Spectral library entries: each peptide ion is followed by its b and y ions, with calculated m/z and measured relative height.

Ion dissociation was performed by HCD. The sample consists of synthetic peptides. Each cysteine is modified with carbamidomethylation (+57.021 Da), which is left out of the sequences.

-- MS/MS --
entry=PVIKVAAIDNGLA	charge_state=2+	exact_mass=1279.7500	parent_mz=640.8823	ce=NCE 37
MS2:
197.128	1000 = b2
203.139	280 = y2
260.160	20 = y3
310.213	390 = b3
340.229	60 = b7++
396.771	40 = b8++
438.307	250 = b4
454.284	210 = b9++
511.306	100 = b10++
537.376	230 = b5
539.816	150 = b11++
608.413	260 = b6
679.450	350 = b7
792.534	170 = b8
907.561	170 = b9
1021.604	10 = b10
1078.625	170 = b11

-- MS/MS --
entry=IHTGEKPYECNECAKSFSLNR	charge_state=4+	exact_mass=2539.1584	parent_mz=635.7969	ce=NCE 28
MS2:
175.119	25 = y1
251.150	469 = b2
352.198	62 = b3
402.246	25 = y3
426.240	25 = y7++
489.278	86 = y4
538.262	12 = b5
541.774	25 = y9++
608.277	173 = b10++
625.610	123 = y15+++
663.317	37 = y11++
666.357	25 = b6
668.309	62 = y16+++
723.378	284 = y6
729.820	25 = b12++
730.330	148 = y18+++
743.332	86 = y12++
764.012	1000 = y19+++
807.854	74 = y13++
809.699	37 = y20+++
809.835	25 = b13++
845.353	37 = b14++
851.473	49 = y7
889.385	74 = y14++
922.510	25 = y8
937.912	333 = y15++
1001.959	25 = y16++
1082.541	12 = y9

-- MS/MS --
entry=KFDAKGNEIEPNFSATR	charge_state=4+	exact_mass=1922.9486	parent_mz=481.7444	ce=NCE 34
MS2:
174.106	10 = y3++
175.119	310 = y1
217.622	30 = y4++
276.167	280 = y2
291.156	30 = y5++
335.178	10 = b9+++
347.204	880 = y3
381.201	20 = b7++
391.198	60 = b3
396.704	40 = y7++
434.236	1000 = y4
445.722	190 = b8++
462.235	70 = b4
502.264	150 = b9++
566.785	210 = b10++
581.304	390 = y5
590.330	60 = b5
615.312	90 = b11++
647.351	20 = b6
672.333	80 = b12++
695.347	80 = y6
761.394	20 = b7
792.400	30 = y7
875.426	30 = b16++
890.437	60 = b8
1003.521	40 = b9
1132.563	80 = b10

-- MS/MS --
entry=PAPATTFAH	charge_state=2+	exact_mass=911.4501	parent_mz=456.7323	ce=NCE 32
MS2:
156.077	1000 = y1
169.097	880 = b2
227.114	340 = y2
372.687	830 = y7++
374.182	240 = y3
475.230	180 = y4
576.278	560 = y5
647.315	510 = y6
744.367	660 = y7
815.405	70 = y8

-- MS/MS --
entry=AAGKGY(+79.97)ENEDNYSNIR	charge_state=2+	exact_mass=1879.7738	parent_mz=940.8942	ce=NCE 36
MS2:
143.081	90 = b2
175.119	350 = y1
200.103	20 = b3
288.203	160 = y2
328.198	80 = b4
385.219	260 = b5
402.246	200 = y3
489.278	400 = y4
558.206	30 = b10++
615.227	30 = b11++
628.249	150 = b6
652.341	290 = y5
757.292	90 = b7
766.384	1000 = y6
841.346	250 = y13++
869.857	240 = y14++
871.335	30 = b8
881.411	490 = y7
905.376	100 = y15++
1000.377	20 = b9
1010.454	340 = y8
1115.404	30 = b10
1124.497	550 = y9
1253.539	410 = y10
1479.542	30 = b13
1496.569	120 = y11
1553.590	440 = y12

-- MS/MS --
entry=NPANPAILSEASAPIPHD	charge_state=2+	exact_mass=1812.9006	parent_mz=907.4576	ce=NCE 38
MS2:
212.103	490 = b2
271.104	310 = y2
283.140	460 = b3
368.156	1000 = y3
397.183	130 = b4
481.241	20 = y4
494.236	10 = b5
565.273	30 = b6
578.293	160 = y5
649.330	40 = y6
678.357	20 = b7
736.362	20 = y7
807.400	30 = y8
1023.474	30 = y10
1136.558	50 = y11
1249.642	10 = y12
1417.732	40 = y14

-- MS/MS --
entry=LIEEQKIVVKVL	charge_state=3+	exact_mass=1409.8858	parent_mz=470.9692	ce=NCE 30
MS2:
132.102	100 = y1
227.175	390 = b2
231.170	410 = y2
335.747	20 = y6++
356.218	30 = b3
359.265	340 = y3
399.794	30 = y7++
458.334	180 = y4
463.823	50 = y8++
485.261	30 = b4
528.345	110 = y9++
557.402	180 = y5
592.866	1000 = y10++
613.319	50 = b5
640.403	40 = b11++
649.408	450 = y11++
670.486	100 = y6
741.414	110 = b6
798.581	60 = y7
854.498	40 = b7
926.640	40 = y8
953.567	30 = b8
1055.682	40 = y9

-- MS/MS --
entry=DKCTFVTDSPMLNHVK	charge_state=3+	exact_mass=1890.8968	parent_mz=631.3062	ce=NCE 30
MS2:
147.113	160 = y1
244.129	100 = b2
246.181	70 = y2
326.642	30 = b5++
376.176	20 = b6++
383.240	100 = y3
404.160	80 = b3
419.734	1000 = y7++
426.700	100 = b7++
463.250	290 = y8++
484.213	30 = b8++
497.283	190 = y4
505.208	140 = b4
520.763	20 = y9++
527.729	40 = b9++
571.287	90 = y10++
610.367	310 = y5
620.821	20 = y11++
652.276	330 = b5
694.356	20 = y12++
741.408	350 = y6
751.344	360 = b6
823.869	50 = b14++
824.895	60 = y14++
838.460	930 = y7
852.392	50 = b7
925.492	260 = y8
967.419	190 = b8
1040.519	260 = y9
1054.451	130 = b9
1141.567	230 = y10

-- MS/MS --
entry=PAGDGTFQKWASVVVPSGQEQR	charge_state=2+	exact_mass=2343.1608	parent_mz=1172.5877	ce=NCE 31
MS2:
175.119	85 = y1
226.119	21 = b3
303.178	96 = y2
341.146	96 = b4
432.220	21 = y3
499.215	43 = b6
560.279	21 = y4
617.300	43 = y5
646.283	53 = b7
704.332	32 = y6
774.342	117 = b8
801.385	1000 = y7
900.453	277 = y8
902.437	202 = b9
923.484	21 = y16++
999.522	223 = y9
1002.518	106 = y18++
1088.516	128 = b10
1098.590	106 = y10
1124.061	32 = y21++
1159.553	96 = b11
1185.622	234 = y11
1246.585	43 = b12
1256.659	309 = y12
1345.654	64 = b13
1442.739	245 = y13
1444.722	106 = b14
1543.790	106 = b15
1570.834	96 = y14
1698.892	43 = y15